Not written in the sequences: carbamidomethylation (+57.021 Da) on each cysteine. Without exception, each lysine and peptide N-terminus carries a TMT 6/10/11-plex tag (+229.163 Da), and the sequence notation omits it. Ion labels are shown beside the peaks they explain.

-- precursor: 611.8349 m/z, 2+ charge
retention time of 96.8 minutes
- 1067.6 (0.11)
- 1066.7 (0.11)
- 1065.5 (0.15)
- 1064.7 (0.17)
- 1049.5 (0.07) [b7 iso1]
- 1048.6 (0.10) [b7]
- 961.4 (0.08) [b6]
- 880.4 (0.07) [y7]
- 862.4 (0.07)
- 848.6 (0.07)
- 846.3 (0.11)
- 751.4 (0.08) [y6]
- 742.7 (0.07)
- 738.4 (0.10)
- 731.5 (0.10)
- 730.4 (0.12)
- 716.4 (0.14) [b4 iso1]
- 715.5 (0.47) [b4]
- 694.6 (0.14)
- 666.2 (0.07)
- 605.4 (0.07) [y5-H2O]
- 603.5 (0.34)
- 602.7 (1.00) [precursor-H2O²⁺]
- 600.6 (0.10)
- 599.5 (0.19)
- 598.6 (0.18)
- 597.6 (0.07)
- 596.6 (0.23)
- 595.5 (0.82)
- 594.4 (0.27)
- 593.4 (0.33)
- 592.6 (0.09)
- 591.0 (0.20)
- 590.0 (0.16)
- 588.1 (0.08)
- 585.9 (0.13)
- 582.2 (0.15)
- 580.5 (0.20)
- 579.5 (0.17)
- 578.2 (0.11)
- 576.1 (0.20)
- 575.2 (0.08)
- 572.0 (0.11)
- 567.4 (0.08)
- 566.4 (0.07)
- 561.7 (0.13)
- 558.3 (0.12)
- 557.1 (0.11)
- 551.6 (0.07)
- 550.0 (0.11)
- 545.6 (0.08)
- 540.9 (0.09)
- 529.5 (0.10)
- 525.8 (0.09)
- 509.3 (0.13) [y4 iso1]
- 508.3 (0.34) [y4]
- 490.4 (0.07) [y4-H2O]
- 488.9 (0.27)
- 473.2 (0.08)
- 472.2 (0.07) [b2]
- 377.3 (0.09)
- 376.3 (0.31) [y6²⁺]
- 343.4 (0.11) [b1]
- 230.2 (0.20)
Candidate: LEQDFVSR
Confidence: high
Other possibilities: n/a
Modified residues: only the fixed ones
Theoretical neutral mass: 1221.6556 Da
Precursor mass error: -0.3 ppm
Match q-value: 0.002
From protein: DNA excision repair protein ERCC-1 (ERCC1, P07992)
Taxon: Homo sapiens
Neutral mass: 1221.655 Da
Order taken from the database: Q3-D4, F5-V6

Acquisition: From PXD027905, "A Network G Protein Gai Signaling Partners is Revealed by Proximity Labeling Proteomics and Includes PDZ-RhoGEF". The sample material stems from Homo sapiens. The digestion used trypsin. The mass spectrometer used was Orbitrap Fusion, with CID as the fragmentation method. Fragments were measured at unit resolution, so match them within 0.5 m/z.